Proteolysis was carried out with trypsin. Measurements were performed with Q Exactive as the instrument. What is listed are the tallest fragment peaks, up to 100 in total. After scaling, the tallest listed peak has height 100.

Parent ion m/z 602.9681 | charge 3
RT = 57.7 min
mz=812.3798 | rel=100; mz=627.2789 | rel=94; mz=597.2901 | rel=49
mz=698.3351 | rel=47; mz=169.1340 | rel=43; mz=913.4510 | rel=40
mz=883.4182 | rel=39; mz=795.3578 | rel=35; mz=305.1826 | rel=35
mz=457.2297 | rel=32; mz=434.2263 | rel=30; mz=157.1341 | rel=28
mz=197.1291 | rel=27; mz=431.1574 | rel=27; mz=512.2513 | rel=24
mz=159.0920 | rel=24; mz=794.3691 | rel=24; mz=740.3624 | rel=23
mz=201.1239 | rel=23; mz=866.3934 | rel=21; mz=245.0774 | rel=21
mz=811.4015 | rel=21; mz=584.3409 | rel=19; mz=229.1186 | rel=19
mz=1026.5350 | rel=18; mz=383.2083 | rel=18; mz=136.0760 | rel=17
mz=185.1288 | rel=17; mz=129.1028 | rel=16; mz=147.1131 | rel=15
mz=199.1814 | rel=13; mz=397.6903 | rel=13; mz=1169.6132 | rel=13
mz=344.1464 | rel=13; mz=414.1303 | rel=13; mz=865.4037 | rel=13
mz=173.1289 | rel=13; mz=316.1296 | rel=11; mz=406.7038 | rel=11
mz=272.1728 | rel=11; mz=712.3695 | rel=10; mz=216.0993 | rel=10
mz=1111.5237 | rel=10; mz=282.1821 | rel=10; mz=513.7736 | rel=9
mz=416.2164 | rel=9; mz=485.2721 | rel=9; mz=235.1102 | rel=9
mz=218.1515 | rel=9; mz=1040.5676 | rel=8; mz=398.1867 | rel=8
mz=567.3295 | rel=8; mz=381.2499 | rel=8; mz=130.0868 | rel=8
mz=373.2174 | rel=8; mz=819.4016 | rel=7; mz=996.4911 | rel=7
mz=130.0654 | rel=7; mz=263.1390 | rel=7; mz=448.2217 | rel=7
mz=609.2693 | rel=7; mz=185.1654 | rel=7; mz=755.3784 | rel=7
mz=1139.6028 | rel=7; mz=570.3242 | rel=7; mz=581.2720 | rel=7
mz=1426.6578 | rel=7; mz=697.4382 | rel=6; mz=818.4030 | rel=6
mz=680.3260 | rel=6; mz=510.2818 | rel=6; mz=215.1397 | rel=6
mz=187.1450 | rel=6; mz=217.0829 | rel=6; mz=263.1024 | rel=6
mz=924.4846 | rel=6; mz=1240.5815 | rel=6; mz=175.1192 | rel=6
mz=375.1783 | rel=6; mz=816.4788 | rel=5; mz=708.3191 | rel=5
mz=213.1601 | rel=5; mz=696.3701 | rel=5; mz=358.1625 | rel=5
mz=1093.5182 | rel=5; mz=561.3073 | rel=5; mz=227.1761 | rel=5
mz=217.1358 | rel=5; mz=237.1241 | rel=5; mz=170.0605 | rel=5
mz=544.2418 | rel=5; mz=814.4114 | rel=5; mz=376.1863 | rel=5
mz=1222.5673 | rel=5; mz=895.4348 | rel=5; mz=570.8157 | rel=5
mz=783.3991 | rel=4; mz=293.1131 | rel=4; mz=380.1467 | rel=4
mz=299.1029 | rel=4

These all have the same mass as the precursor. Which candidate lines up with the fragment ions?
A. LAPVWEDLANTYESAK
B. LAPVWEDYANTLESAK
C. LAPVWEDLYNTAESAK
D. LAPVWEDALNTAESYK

The answer is A. The counts of b and y ions that match are 18 for A, 14 for B, 16 for C and 14 for D.

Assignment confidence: 0.99
Ions assigned: y1-H2O 129.10, y1-NH3 130.09, immonium Y 136.08, y1 147.11, a2 157.13, immonium W 159.09, internal PV-CO 169.13, b2 185.13, internal PV 197.13, y2-NH3 201.12, internal NT 216.10, internal ES 217.08, y2 218.15, internal DL 229.12, internal ED 245.08, b3 282.18, internal YE 293.11, y3 305.18, internal WE 316.13, internal EDL 358.16, internal YES 380.15, b4 381.25, internal PVW 383.21, y7-H2O²⁺ 397.69, y4-H2O 416.22, internal WED 431.16, y4 434.23, internal PVWE 512.25, internal WEDL 544.24, b5 567.33, y5 597.29, internal PVWED 627.28, y6-H2O 680.33, b6 696.37, y6 698.34, internal PVWEDL 740.36, y7-H2O 794.37, y7-NH3 795.36, b7 811.40, y7 812.38, y8-H2O 865.40, y8-NH3 866.39, y8 883.42, b8 924.48, y10-H2O 1093.52, y10 1111.52, y11-H2O 1222.57, y11 1240.58, y12 1426.66
Apparently also in the isolation window: KAGLDVLDIDEVILTGGTSHTPR, charge 4, m/z 602.57; its peaks: y1 175.12, y2 272.17, y3 373.22, b5 485.27, y4 510.28, b6 584.34, y7 755.38, y9 913.45, y10 1026.54, b10 1040.57, b11 1169.61